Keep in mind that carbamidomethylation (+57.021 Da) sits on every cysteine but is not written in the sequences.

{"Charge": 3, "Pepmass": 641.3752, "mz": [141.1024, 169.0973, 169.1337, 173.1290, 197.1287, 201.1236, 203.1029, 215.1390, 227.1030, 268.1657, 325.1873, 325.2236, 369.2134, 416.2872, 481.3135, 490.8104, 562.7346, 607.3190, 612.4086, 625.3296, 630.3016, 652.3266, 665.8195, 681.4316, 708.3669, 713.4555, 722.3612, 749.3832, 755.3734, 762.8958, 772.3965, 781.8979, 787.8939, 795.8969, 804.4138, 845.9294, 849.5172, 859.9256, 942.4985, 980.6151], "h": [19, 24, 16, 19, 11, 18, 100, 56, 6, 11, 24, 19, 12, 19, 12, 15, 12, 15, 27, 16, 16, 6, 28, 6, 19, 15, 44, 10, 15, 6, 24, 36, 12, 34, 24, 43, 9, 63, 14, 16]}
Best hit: NPLNSVFVAPAVTPVKGVL
Confidence: good
PTMs: none
Calculated mass: 1921.1037 Da
Explained intensity: 28%
Bonds covered: 7 of 18
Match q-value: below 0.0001
Precursor neutral mass: 1921.104 Da
Peak annotations:
416.29 → y4
612.41 → y6
713.46 → y7
980.62 → y10
490.81 → y10++
325.19 → b3
625.33 → b6
772.40 → b7
942.50 → b9
607.32 → b6-H2O
755.37 → b7-NH3
268.17 → int. VAP
325.22 → int. PVK
369.21 → int. PAVT
481.31 → int. PVKGV

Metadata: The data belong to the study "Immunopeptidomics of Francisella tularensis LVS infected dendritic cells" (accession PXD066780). The peptides were analyzed without enzymatic digestion. Source instrument: Q Exactive.